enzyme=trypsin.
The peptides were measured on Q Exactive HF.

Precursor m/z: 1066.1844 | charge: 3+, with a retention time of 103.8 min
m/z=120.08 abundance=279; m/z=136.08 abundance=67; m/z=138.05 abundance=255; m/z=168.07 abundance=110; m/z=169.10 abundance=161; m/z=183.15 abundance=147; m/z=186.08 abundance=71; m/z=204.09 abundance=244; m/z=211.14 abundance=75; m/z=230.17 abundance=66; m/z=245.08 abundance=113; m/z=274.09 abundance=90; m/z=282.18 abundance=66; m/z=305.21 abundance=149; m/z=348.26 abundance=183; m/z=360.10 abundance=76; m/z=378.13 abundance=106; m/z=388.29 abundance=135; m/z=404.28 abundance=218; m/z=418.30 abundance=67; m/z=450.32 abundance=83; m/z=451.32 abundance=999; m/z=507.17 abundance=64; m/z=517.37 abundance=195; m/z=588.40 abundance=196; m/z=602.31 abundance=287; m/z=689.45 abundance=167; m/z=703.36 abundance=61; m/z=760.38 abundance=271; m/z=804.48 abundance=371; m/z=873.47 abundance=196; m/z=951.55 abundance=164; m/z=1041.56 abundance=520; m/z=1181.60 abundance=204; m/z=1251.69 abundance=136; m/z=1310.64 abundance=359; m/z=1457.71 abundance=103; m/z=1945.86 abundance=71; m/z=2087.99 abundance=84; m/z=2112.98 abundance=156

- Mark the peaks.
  {"120.08": "F immonium", "169.10": "int(PA)", "183.15": "int(PL-CO)", "211.14": "int(PL)", "245.08": "int(DE)", "282.18": "int(LPA)", "305.21": "cleaved tag", "360.10": "int(DDE)", "378.13": "int(DFD)", "404.28": "b1+", "451.32": "y1+", "507.17": "int(FDDE)", "517.37": "b2+", "588.40": "b3+", "602.31": "y2+", "689.45": "b4+", "703.36": "y3+", "760.38": "y4+", "804.48": "b5+", "873.47": "y5+", "951.55": "b6+", "1041.56": "y7+", "1181.60": "b8+", "1251.69": "y9+", "1310.64": "b9+", "1457.71": "b10+", "1945.86": "b14+", "2112.98": "y16-H2O+"}

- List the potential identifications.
  [TMTpro]-VLATDFDDEFDDEEPLPAIGTC[Trioxidation]K[TMTpro], fairly confident, 90%